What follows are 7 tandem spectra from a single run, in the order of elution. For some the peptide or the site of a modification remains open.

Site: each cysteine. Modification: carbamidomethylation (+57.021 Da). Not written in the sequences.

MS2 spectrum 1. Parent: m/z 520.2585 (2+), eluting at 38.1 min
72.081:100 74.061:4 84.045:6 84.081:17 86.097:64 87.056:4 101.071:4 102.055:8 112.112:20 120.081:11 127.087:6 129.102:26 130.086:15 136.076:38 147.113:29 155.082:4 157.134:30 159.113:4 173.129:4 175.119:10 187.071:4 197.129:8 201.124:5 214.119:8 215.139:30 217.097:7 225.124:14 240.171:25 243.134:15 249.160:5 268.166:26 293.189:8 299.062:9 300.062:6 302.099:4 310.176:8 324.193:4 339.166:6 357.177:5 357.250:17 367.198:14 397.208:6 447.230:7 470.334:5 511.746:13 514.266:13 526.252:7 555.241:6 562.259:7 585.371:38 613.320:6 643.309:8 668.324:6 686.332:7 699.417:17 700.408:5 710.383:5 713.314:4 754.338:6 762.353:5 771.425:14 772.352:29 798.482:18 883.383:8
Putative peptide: (+26)-LQEEFGYK (prob. 90%)
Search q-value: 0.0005; Protein: Large ribosomal subunit protein uL5 (rplE, P73308); Organism: Synechocystis sp.
Explained peaks:
72.081 100 ?
74.061 4 ?
84.045 6 immonium E-H2O
84.081 17 immonium K-NH3
86.097 64 immonium L/I
87.056 4 ?
101.071 4 immonium Q
102.055 8 immonium E
112.112 20 a1
120.081 11 immonium F
127.087 6 ?
129.102 26 y1-H2O
130.086 15 y1-NH3
136.076 38 immonium Y
147.113 29 y1
155.082 4 ?
157.134 30 ?
159.113 4 ?
173.129 4 ?
175.119 10 ?
187.071 4 ?
197.129 8 ?
201.124 5 ?
214.119 8 ?
215.139 30 ?
217.097 7 ?
225.124 14 ?
240.171 25 a2
243.134 15 ?
249.160 5 ?
268.166 26 b2
293.189 8 ?
299.062 9 ?
300.062 6 ?
302.099 4 ?
310.176 8 y2
324.193 4 ?
339.166 6 ?
357.177 5 ?
357.250 17 ?
367.198 14 y3
397.208 6 b3
447.230 7 ?
470.334 5 ?
511.746 13 precursor-NH3²⁺
514.266 13 y4
526.252 7 b4
555.241 6 ?
562.259 7 ?
585.371 38 ?
613.320 6 ?
643.309 8 y5
668.324 6 ?
686.332 7 ?
699.417 17 ?
700.408 5 ?
710.383 5 ?
713.314 4 b6-NH3
754.338 6 y6-H2O
762.353 5 ?
771.425 14 ?
772.352 29 y6
798.482 18 ?
883.383 8 y7-NH3

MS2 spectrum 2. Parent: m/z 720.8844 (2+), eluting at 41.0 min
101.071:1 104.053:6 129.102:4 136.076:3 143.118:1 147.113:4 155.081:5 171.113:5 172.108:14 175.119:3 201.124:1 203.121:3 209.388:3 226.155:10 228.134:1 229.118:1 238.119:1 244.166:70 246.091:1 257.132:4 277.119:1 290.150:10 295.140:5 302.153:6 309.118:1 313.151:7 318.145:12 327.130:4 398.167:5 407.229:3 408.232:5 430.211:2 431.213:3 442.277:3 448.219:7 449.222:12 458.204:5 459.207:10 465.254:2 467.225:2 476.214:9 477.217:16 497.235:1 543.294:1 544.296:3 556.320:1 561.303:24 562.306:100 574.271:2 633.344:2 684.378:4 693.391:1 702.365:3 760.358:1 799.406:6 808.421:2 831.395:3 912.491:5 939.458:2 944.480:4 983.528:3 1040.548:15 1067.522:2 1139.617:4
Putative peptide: VAMVGALN(deam)QNPGLR (prob. 90%)
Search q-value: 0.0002; Protein: Glutathione S-transferase (gst1, P74665); Organism: Synechocystis sp.
Explained peaks:
101.071 1 immonium Q
104.053 6 immonium M
129.102 4 ?
136.076 3 ?
143.118 1 a2
147.113 4 ?
155.081 5 ?
171.113 5 b2
172.108 14 ?
175.119 3 y1
201.124 1 ?
203.121 3 ?
209.388 3 ?
226.155 10 ?
228.134 1 ?
229.118 1 ?
238.119 1 ?
244.166 70 ?
246.091 1 ?
257.132 4 ?
277.119 1 ?
290.150 10 ?
295.140 5 ?
302.153 6 b3
309.118 1 ?
313.151 7 ?
318.145 12 ?
327.130 4 ?
398.167 5 ?
407.229 3 ?
408.232 5 ?
430.211 2 ?
431.213 3 ?
442.277 3 y4
448.219 7 ?
449.222 12 ?
458.204 5 ?
459.207 10 ?
465.254 2 ?
467.225 2 ?
476.214 9 ?
477.217 16 ?
497.235 1 ?
543.294 1 ?
544.296 3 ?
556.320 1 y5
561.303 24 ?
562.306 100 ?
574.271 2 ?
633.344 2 ?
684.378 4 y6
693.391 1 ?
702.365 3 ?
760.358 1 ?
799.406 6 y7
808.421 2 ?
831.395 3 ?
912.491 5 y8
939.458 2 ?
944.480 4 ?
983.528 3 y9
1040.548 15 y10
1067.522 2 ?
1139.617 4 y11

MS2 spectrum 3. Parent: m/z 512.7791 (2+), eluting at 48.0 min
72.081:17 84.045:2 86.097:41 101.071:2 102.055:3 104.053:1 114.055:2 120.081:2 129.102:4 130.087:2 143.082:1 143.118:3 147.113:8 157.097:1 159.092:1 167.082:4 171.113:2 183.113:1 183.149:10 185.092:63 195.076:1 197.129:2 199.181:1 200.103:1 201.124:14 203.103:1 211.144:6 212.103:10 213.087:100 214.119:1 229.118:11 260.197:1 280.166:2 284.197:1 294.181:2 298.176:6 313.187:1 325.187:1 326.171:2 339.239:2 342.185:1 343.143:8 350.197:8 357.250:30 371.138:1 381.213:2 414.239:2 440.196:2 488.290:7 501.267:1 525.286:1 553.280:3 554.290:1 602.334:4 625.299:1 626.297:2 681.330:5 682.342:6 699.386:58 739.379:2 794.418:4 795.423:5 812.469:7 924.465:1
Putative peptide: (+26)-DALPNMPIK (prob. 80%)
Explained peaks:
72.081 17 ?
84.045 2 ?
86.097 41 immonium L/I
101.071 2 ?
102.055 3 ?
104.053 1 immonium M
114.055 2 a1
120.081 2 ?
129.102 4 y1-H2O
130.087 2 y1-NH3
143.082 1 ?
143.118 3 ?
147.113 8 y1
157.097 1 ?
159.092 1 ?
167.082 4 ?
171.113 2 ?
183.113 1 ?
183.149 10 LP-CO internal
185.092 63 a2
195.076 1 b2-H2O
197.129 2 ?
199.181 1 ?
200.103 1 ?
201.124 14 ?
203.103 1 ?
211.144 6 LP internal
212.103 10 PN internal
213.087 100 b2
214.119 1 ?
229.118 11 ?
260.197 1 y2
280.166 2 ?
284.197 1 ?
294.181 2 ?
298.176 6 a3
313.187 1 ?
325.187 1 LPN internal
326.171 2 b3
339.239 2 y3-H2O
342.185 1 MPI internal
343.143 8 PNM internal
350.197 8 y6²⁺
357.250 30 y3
371.138 1 ?
381.213 2 ?
414.239 2 ?
440.196 2 PNMP internal
488.290 7 y4
501.267 1 ?
525.286 1 ?
553.280 3 PNMPI internal
554.290 1 ?
602.334 4 y5
625.299 1 ?
626.297 2 ?
681.330 5 ?
682.342 6 ?
699.386 58 y6
739.379 2 ?
794.418 4 ?
795.423 5 ?
812.469 7 y7
924.465 1 ?

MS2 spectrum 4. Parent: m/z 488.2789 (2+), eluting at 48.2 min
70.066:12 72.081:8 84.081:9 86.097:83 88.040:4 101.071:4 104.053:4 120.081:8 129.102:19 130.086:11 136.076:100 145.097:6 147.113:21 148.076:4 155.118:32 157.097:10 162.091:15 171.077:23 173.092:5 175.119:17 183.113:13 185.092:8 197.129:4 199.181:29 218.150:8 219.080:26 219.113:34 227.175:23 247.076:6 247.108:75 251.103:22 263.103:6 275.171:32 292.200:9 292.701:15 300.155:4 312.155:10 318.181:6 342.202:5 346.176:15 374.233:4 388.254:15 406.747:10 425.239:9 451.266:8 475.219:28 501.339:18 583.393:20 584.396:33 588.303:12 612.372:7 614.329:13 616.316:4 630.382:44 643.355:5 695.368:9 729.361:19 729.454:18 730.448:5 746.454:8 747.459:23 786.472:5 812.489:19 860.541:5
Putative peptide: (+26)-YGVELIGAK (prob. 90%)
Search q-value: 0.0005; Protein: Carbamoyl phosphate synthase large chain (carB, Q55756); Organism: Synechocystis sp.
Explained peaks:
70.066 12 ?
72.081 8 immonium V
84.081 9 immonium K-NH3
86.097 83 immonium L/I
88.040 4 ?
101.071 4 ?
104.053 4 ?
120.081 8 ?
129.102 19 y1-H2O
130.086 11 y1-NH3
136.076 100 immonium Y
145.097 6 ?
147.113 21 y1
148.076 4 ?
155.118 32 ?
157.097 10 GV internal
162.091 15 a1
171.077 23 ?
173.092 5 ?
175.119 17 ?
183.113 13 ?
185.092 8 ?
197.129 4 ?
199.181 29 LI-CO internal
218.150 8 y2
219.080 26 ?
219.113 34 a2
227.175 23 LI internal
247.076 6 ?
247.108 75 b2
251.103 22 ?
263.103 6 ?
275.171 32 y3
292.200 9 ?
292.701 15 ?
300.155 4 ?
312.155 10 ?
318.181 6 a3
342.202 5 VEL internal
346.176 15 b3
374.233 4 ?
388.254 15 y4
406.747 10 ?
425.239 9 ?
451.266 8 ?
475.219 28 b4
501.339 18 y5
583.393 20 ?
584.396 33 ?
588.303 12 b5
612.372 7 y6-H2O
614.329 13 ?
616.316 4 ?
630.382 44 y6
643.355 5 ?
695.368 9 ?
729.361 19 ?
729.454 18 y7
730.448 5 ?
746.454 8 ?
747.459 23 ?
786.472 5 y8
812.489 19 ?
860.541 5 ?

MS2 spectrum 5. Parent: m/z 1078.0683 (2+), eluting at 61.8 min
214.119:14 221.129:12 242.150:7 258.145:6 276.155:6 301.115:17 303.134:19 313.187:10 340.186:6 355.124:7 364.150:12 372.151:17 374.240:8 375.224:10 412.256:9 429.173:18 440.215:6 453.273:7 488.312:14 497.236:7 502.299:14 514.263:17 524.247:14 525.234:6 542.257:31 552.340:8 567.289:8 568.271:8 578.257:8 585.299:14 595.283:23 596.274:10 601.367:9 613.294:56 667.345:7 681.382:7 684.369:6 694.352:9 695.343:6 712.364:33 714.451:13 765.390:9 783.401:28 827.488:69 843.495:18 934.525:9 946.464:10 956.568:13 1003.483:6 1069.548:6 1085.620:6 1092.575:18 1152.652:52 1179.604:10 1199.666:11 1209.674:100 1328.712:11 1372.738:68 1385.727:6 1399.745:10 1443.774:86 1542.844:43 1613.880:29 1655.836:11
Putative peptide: N(deam)GQAGLAVAYGPVEPEILVEK (prob. 95%)
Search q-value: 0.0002; Protein: PmbA protein (pmbA, P73501); Organism: Synechocystis sp.
Explained peaks:
214.119 14 ?
221.129 12 ?
242.150 7 AGL internal
258.145 6 y2-H2O
276.155 6 y2
301.115 17 b3
303.134 19 ?
313.187 10 AGLA internal
340.186 6 PEI internal
355.124 7 b4-NH3
364.150 12 ?
372.151 17 b4
374.240 8 ?
375.224 10 y3
412.256 9 ?
429.173 18 b5
440.215 6 ?
453.273 7 PEIL internal
488.312 14 y4
497.236 7 ?
502.299 14 ?
514.263 17 a6
524.247 14 b6-H2O
525.234 6 b6-NH3
542.257 31 b6
552.340 8 PEILV internal
567.289 8 ?
568.271 8 ?
578.257 8 ?
585.299 14 a7
595.283 23 b7-H2O
596.274 10 b7-NH3
601.367 9 ?
613.294 56 b7
667.345 7 ?
681.382 7 PEILVE internal
684.369 6 a8
694.352 9 b8-H2O
695.343 6 b8-NH3
712.364 33 b8
714.451 13 ?
765.390 9 b9-H2O
783.401 28 b9
827.488 69 y7
843.495 18 ?
934.525 9 ?
946.464 10 b10
956.568 13 ?
1003.483 6 b11
1069.548 6 precursor-NH3²⁺
1085.620 6 ?
1092.575 18 ?
1152.652 52 y10
1179.604 10 ?
1199.666 11 ?
1209.674 100 y11
1328.712 11 ?
1372.738 68 y12
1385.727 6 ?
1399.745 10 ?
1443.774 86 y13
1542.844 43 y14
1613.880 29 y15
1655.836 11 ?

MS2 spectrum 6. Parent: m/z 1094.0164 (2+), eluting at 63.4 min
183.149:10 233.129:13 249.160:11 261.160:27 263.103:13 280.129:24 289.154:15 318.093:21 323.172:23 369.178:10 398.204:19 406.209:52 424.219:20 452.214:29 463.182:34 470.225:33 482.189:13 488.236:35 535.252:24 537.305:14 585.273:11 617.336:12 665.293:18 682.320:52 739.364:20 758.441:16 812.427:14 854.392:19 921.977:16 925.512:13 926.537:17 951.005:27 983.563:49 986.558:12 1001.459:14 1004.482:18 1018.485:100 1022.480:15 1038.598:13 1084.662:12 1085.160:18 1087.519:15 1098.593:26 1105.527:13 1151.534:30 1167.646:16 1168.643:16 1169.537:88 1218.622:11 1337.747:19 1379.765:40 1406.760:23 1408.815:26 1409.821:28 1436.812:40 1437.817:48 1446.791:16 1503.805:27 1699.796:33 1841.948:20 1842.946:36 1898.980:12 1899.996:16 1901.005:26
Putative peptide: TN(deam)GLTPPPNEFPPQTISDNF (prob. 85%)
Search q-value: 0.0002; Protein: Slr1506 protein (slr1506, P73946); Organism: Synechocystis sp.
Explained peaks:
183.149 10 ?
233.129 13 ?
249.160 11 ?
261.160 27 ?
263.103 13 y2-NH3
280.129 24 y2
289.154 15 ?
318.093 21 ?
323.172 23 PPQ internal
369.178 10 b4-H2O
398.204 19 ?
406.209 52 PPPN internal
424.219 20 PPQT internal
452.214 29 ?
463.182 34 ?
470.225 33 b5-H2O
482.189 13 y4
488.236 35 b5
535.252 24 PPPNE internal
537.305 14 PPQTI internal
585.273 11 ?
617.336 12 ?
665.293 18 ?
682.320 52 PPPNEF internal
739.364 20 ?
758.441 16 ?
812.427 14 ?
854.392 19 ?
921.977 16 ?
925.512 13 ?
926.537 17 ?
951.005 27 ?
983.563 49 ?
986.558 12 ?
1001.459 14 y9-NH3
1004.482 18 ?
1018.485 100 y9
1022.480 15 b10
1038.598 13 ?
1084.662 12 ?
1085.160 18 ?
1087.519 15 ?
1098.593 26 ?
1105.527 13 ?
1151.534 30 b11-H2O
1167.646 16 ?
1168.643 16 ?
1169.537 88 ?
1218.622 11 ?
1337.747 19 ?
1379.765 40 ?
1406.760 23 ?
1408.815 26 ?
1409.821 28 ?
1436.812 40 ?
1437.817 48 ?
1446.791 16 ?
1503.805 27 ?
1699.796 33 y15
1841.948 20 ?
1842.946 36 ?
1898.980 12 ?
1899.996 16 ?
1901.005 26 ?

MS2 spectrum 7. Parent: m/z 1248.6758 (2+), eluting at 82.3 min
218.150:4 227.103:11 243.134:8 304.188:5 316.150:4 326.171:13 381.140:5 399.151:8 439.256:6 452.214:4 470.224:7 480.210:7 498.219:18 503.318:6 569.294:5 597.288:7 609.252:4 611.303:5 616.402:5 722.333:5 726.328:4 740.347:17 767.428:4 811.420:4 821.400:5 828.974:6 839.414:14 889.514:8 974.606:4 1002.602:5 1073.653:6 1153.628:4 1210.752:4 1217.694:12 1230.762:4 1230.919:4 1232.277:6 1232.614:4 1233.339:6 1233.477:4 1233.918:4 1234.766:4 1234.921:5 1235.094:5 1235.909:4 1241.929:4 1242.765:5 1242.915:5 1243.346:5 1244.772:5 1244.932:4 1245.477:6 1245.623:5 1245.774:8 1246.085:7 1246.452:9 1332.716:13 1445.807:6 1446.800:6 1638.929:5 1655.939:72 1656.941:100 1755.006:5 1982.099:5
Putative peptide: IEVN(deam)GPEVPLLDGSALSWLTAIAK as its M+2 isotope (prob. 90%)
Protein: UDP-3-O-acyl-N-acetylglucosamine deacetylase (lpxC, P72988); Organism: Synechocystis sp.
Explained peaks:
218.150 4 y2
227.103 11 ?
243.134 8 b2
304.188 5 ?
316.150 4 ?
326.171 13 PEV internal
381.140 5 ?
399.151 8 N(deam)GPE internal
439.256 6 EVPL internal
452.214 4 ?
470.224 7 ?
480.210 7 ?
498.219 18 ?
503.318 6 y5
569.294 5 ?
597.288 7 ?
609.252 4 ?
611.303 5 b6
616.402 5 y6
722.333 5 b7-H2O
726.328 4 ?
740.347 17 b7
767.428 4 ?
811.420 4 a8
821.400 5 b8-H2O
828.974 6 ?
839.414 14 b8
889.514 8 y8
974.606 4 ?
1002.602 5 y9
1073.653 6 ?
1153.628 4 ?
1210.752 4 ?
1217.694 12 y12
1230.762 4 ?
1230.919 4 ?
1232.277 6 ?
1232.614 4 ?
1233.339 6 ?
1233.477 4 ?
1233.918 4 ?
1234.766 4 ?
1234.921 5 ?
1235.094 5 ?
1235.909 4 ?
1241.929 4 ?
1242.765 5 ?
1242.915 5 ?
1243.346 5 ?
1244.772 5 ?
1244.932 4 ?
1245.477 6 ?
1245.623 5 ?
1245.774 8 ?
1246.085 7 ?
1246.452 9 ?
1332.716 13 y13
1445.807 6 y14
1446.800 6 y14 13C
1638.929 5 ?
1655.939 72 y16
1656.941 100 y16 13C
1755.006 5 y17
1982.099 5 ?

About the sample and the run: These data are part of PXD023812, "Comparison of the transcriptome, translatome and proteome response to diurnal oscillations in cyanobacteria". Organism(s): Synechocystis sp. PCC 6803 substr. GT-I. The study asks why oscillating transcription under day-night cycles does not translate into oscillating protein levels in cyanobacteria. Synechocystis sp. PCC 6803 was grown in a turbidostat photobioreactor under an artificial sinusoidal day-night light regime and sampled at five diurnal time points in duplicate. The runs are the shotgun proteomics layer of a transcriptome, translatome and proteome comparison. The peptides come from proteins digested with trypsin. Instrument: Q Exactive HF, HCD.